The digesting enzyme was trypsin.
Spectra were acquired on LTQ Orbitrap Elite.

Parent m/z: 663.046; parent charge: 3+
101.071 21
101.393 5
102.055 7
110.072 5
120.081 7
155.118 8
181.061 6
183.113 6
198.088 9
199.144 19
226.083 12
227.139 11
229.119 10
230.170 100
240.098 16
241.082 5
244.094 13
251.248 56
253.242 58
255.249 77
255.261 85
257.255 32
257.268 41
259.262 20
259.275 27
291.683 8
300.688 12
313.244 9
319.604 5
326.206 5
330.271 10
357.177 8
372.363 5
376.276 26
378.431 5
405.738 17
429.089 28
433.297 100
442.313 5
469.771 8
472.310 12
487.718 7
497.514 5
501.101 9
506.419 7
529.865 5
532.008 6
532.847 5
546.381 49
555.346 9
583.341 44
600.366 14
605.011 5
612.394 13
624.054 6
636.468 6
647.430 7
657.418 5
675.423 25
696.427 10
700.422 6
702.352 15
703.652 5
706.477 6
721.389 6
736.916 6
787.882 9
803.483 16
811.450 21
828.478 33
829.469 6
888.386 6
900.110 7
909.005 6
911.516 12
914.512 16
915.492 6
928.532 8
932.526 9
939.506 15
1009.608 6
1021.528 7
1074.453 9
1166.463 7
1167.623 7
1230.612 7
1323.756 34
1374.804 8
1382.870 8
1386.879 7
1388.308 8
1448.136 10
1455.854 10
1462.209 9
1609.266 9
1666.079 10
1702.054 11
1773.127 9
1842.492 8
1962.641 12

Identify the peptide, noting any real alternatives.
QNK(tmt)LDQVEQELGK(tmt) 0.99

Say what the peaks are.
y1 (376.276); y2 (433.297); y3 (546.381); y4 (675.423); y5 (803.483); y6 (932.526); b3 (600.366); b3(2+) (300.688); b5 (828.478); y4-H2O (657.418); y6-H2O (914.512); y6-NH3 (915.492); b2-NH3 (226.083); b3-NH3 (583.341); b3-H2O(2+) (291.683); b4-NH3 (696.427); b5-NH3 (811.450); b5-H2O(2+) (405.738); b6-NH3 (939.506); b6-H2O(2+) (469.771); b8-NH3 (1167.623); a1 (101.071); internal-LDQ (357.177); internal-NK(tmt)LD (700.422); immonium E (102.055); intact tag (230.170)